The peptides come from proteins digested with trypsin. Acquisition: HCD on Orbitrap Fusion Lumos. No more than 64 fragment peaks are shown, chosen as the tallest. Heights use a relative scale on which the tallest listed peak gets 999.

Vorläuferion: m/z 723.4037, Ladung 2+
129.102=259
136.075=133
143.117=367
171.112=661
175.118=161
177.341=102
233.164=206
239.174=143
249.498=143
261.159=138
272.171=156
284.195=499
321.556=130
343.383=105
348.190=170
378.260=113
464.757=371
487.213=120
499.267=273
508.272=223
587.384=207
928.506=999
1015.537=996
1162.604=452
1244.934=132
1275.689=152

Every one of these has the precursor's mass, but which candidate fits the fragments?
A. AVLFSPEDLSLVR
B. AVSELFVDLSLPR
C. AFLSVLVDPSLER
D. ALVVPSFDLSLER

Answer: A
Matched b and y fragment ions: 10 for A, 4 for B, 3 for C and 3 for D.

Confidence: near certain
Interpreted peaks: a2 (143.117), b2 (171.112), y1 (175.118), int(LF-28) (233.164), int(LF) (261.159), b3 (284.195), int(LFS) (348.190), y8^2 (464.757), y9-18^2 (499.267), y9^2 (508.272), y5 (587.384), y8 (928.506), y9 (1015.537), y10 (1162.604), y11 (1275.689)